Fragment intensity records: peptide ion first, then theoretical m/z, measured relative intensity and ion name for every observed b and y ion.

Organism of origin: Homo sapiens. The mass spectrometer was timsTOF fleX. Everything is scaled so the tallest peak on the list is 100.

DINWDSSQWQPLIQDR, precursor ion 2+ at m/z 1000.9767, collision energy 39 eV
418.204 47 y3
529.241 65 b4
531.289 64 y4
644.267 89 b5
731.299 29 b6
741.425 94 y6
818.332 74 b7
869.484 100 y7
946.390 71 b8
1055.563 31 y8
1132.469 75 b9
1183.622 29 y9
1260.528 75 b10
1270.654 47 y10
1357.581 29 b11
1357.686 29 y11

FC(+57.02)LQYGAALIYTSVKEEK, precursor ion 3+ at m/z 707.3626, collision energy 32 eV
308.106 44 b2
549.249 19 b4
605.340 56 y10++
719.393 39 y6
786.419 100 y14++
820.441 53 y7
840.371 14 b7
850.449 71 y15++
906.991 81 y16++
911.408 31 b8
983.504 24 y8
987.487 9 b17++
1096.589 18 y9
1408.768 16 y13
1571.832 22 y14

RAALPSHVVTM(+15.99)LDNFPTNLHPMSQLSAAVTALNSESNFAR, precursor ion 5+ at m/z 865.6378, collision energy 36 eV
594.299 14 y5
690.349 77 y13++
723.342 65 y6
733.410 100 b7
810.374 59 y7
924.417 90 y8
1108.538 41 y10
1116.073 69 b20++

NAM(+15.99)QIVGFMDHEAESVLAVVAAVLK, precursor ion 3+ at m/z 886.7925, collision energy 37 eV
333.123 53 b3
359.265 31 y3
430.302 43 y4
461.181 40 b4
574.265 56 b5
600.408 53 y6
673.334 15 b6
695.300 25 b12++
699.476 31 y7
730.355 55 b7
768.443 37 y15++
770.513 37 y8
825.957 41 y16++
838.856 23 b15++
877.424 100 b8
883.598 18 y9
888.390 42 b16++
891.477 27 y17++
944.932 30 b17++
965.011 36 y18++
980.451 54 b18++
982.666 34 y10
993.522 33 y19++
1029.985 38 b19++
1043.056 63 y20++
1069.698 30 y11
1099.598 53 y21++
1115.038 44 b21++
1163.627 40 y22++
1198.741 18 y12
1237.145 33 y23++
1398.820 18 y14

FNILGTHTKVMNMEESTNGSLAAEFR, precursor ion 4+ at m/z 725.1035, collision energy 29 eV
522.267 10 y4
593.304 51 y5
706.388 46 y6
771.349 100 y14++
793.420 55 y7

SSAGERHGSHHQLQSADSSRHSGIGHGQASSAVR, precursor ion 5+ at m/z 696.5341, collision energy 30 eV
519.289 58 y5
572.256 78 b11++
590.326 81 y6
613.815 54 y13++
636.285 100 b12++
775.406 34 y8
912.465 56 y9
1006.445 16 b10

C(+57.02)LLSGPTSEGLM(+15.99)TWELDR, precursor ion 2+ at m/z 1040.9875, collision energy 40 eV
531.260 35 b5
816.392 100 b8
1115.540 47 b11
1136.541 38 y9
1694.769 32 y15

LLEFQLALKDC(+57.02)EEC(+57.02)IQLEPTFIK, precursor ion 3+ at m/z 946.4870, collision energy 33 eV
356.218 56 b3
407.265 71 y3
488.279 60 y8++
508.313 32 y4
544.821 67 y9++
586.340 64 b10++
605.366 47 y5
624.836 46 y10++
631.345 7 b5
666.355 35 b11++
689.358 16 y11++
734.408 100 y6
744.429 30 b6
753.879 8 y12++
795.398 50 b13++
815.466 32 b7
847.492 43 y7
875.413 90 b14++
928.550 47 b8
931.955 55 b15++
955.455 53 y15++
975.551 60 y8
1011.997 9 y16++
1047.516 50 y17++
1052.526 39 b17++
1088.635 35 y9
1117.048 59 b18++
1168.087 24 y19++
1171.672 37 b10
1289.632 51 b21++
1306.143 29 y21++
1346.174 76 b22++
1460.745 30 b12